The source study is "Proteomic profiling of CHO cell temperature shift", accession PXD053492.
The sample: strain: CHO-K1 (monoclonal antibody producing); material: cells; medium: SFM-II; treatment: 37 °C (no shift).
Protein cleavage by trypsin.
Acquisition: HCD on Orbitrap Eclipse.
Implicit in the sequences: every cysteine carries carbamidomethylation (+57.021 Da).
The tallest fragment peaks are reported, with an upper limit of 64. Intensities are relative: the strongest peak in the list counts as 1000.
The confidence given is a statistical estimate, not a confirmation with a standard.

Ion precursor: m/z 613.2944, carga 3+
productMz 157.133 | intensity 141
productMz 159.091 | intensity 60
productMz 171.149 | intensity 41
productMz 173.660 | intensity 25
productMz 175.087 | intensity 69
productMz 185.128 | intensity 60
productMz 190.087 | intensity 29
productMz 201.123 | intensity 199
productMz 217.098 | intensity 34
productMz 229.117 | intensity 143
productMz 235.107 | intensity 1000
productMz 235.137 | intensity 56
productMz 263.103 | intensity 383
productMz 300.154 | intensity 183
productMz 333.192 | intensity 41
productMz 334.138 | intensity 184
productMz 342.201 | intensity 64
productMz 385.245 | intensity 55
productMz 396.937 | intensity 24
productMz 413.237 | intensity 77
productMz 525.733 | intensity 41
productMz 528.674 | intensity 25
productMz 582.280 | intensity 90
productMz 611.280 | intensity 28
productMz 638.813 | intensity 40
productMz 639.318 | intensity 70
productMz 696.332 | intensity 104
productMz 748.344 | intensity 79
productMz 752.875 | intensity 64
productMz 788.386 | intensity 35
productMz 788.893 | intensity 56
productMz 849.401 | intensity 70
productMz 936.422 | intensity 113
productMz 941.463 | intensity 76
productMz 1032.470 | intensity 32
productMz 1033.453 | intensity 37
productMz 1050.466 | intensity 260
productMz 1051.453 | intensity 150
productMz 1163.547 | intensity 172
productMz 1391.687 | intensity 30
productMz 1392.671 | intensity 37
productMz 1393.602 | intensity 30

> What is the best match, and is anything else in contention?
DFAIDIINSTHDYWK (prob. 0.99)

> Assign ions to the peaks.
a2 at 235.107; b2 at 263.103; y8 at 1050.466; ID-28 internal at 201.123; b3 at 334.138; AID internal at 300.154; y9 at 1163.547; ID internal at 229.117; AI-28 internal at 157.133; y7 at 936.422; y11^2 at 696.332; y9^2 at 582.280; y5 at 748.344; AIDI internal at 413.237; y6 at 849.401; IDI internal at 342.201; y12^2 at 752.875; immonium W at 159.091; AI internal at 185.128; y13^2 M+1 at 788.893; y2 at 333.192; y8^2 at 525.733; y10^2 at 638.813; y8-17 at 1033.453; y13^2 at 788.386; y8-18 at 1032.470; y11 at 1391.687; y4 at 611.280

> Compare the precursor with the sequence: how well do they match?
Theoretical m/z = 613.2967, thus error = -3.7 ppm.

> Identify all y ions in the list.
y2, y4, y5, y6, y7, y8, y9, y10, y11, y12 and y13.

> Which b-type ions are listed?
b2 and b3.

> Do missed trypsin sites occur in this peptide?
Missed cleavages: none.